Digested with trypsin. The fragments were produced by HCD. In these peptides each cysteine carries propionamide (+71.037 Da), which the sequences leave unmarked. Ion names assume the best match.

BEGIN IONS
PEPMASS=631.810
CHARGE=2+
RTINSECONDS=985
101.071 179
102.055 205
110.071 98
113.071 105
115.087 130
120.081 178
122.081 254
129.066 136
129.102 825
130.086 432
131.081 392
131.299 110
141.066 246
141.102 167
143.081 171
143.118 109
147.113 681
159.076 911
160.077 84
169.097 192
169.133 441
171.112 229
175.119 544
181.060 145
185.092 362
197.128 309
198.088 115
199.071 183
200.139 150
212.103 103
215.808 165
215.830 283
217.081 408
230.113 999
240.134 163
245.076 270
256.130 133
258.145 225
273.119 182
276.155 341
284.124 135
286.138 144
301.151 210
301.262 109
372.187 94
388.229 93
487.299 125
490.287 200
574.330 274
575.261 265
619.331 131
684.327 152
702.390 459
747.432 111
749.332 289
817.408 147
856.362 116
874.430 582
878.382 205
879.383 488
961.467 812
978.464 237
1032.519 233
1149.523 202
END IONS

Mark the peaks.
- y1-H2O, 129.102
- y1, 147.113
- y1-NH3, 130.086
- y2, 276.155
- y10^2, 575.261
- b2, 171.112
- a3, 258.145
- imm E, 102.055
- y10, 1149.523
- y4, 490.287
- b3, 286.138
- y5, 619.331
- b8-H2O, 856.362
- a2, 143.118

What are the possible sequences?
IGDDDKETIEK
How sure: 0.99

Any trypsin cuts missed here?
1, after K6.